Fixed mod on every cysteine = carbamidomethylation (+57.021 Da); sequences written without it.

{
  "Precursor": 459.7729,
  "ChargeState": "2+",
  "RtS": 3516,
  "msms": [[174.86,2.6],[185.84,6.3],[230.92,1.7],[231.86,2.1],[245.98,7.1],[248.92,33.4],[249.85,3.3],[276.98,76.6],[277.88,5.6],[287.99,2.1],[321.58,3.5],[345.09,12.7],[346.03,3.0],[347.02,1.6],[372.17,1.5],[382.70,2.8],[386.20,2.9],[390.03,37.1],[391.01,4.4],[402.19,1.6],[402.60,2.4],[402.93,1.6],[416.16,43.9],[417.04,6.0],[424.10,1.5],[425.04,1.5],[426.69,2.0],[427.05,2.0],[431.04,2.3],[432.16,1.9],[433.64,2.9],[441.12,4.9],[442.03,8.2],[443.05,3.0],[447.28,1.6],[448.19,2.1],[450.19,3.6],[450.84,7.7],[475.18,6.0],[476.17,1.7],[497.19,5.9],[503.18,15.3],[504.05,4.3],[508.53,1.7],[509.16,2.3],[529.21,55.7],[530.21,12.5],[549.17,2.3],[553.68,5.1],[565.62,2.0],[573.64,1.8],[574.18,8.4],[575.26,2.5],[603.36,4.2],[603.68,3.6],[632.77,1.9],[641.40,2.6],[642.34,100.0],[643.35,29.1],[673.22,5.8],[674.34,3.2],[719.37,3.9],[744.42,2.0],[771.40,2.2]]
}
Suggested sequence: FEIIAVAR 0.99
Modifications: none
Chemical formula: C43H71N11O11
Error: -2.4 ppm
Share of listed intensity explained: 79%
Neutral mass: 917.531 Da
What each peak is:
ion	m/z
y(6)	642.34
b(2)	276.98
y(5)	529.21
y(4)	416.16
b(3)	390.03
a(2)	248.92
y(6) 13C	643.35
b(4)	503.18
y(3)	345.09
y(5) 13C	530.21
b(5)	574.18
y(2)	245.98
a(4)	475.18
y(4) 13C	417.04
b(6)	673.22
b(3) 13C	391.01
b(4) 13C	504.05
y(6)^2	321.58
b(6) 13C	674.34
b(5) 13C	575.26
y(7)	771.40
b(7)	744.42

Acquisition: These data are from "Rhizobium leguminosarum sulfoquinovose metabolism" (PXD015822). Source organism: Rhizobium cf. leguminosarum. Sample conditions: material: whole cell lysate; treatment: sulfoquinovose. Proteolytic enzyme: trypsin. For these measurements the instrument was LTQ Orbitrap Elite and fragmentation was done by CID. MS2 resolution: low (0.5 m/z tolerance).